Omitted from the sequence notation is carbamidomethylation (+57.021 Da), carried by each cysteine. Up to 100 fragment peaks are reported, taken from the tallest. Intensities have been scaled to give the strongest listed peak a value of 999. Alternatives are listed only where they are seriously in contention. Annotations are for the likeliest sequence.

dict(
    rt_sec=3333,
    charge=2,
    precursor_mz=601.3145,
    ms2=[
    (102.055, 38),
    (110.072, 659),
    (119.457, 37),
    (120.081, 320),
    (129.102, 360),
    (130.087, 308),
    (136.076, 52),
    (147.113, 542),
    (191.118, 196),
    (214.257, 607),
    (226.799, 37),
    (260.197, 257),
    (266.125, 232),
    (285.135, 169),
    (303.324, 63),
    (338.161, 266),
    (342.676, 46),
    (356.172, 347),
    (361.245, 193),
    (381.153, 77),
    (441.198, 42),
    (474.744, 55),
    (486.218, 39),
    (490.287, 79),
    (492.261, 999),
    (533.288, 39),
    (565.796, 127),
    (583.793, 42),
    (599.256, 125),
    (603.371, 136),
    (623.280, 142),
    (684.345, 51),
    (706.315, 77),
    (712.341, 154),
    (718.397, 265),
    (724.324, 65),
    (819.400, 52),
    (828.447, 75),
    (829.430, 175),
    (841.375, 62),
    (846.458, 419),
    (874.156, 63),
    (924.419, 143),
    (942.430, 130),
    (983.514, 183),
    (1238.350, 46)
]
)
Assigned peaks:
  147.113 y1
  260.197 y2
  361.245 y3
  490.287 y4
  603.371 y5
  718.397 y6
  846.458 y7
  983.514 y8
  492.261 y8++
  565.796 y9++
  356.172 b3
  599.256 b5
  712.341 b6
  841.375 b7
  942.430 b8
  129.102 y1-H2O
  130.087 y1-NH3
  828.447 y7-H2O
  829.430 y7-NH3
  338.161 b3-H2O
  924.419 b8-H2O
  191.118 a2
  684.345 a6
  266.125 int(HQ)
  285.135 int(FH)
  381.153 int(HQD)
  486.218 int(QDIE)
  102.055 immonium E
  110.072 immonium H
  120.081 immonium F
Assignment: AFHQDIETLK
Conf.: almost certain
Elemental formula: C54H84N14O17 | Monoisotopic mass: 1200.6139 Da | Precursor mass error: +0.5 ppm | Explained intensity: 83% | Order not shown by the fragments: none

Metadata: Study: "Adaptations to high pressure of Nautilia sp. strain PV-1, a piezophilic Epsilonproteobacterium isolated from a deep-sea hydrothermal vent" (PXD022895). Sampled organism(s): Nautilia sp. PV-1. The sample: strain: PV-1; material: cells; genome: NZ_CP026530. The peptides result from digestion with trypsin. The spectra were recorded on Q Exactive HF.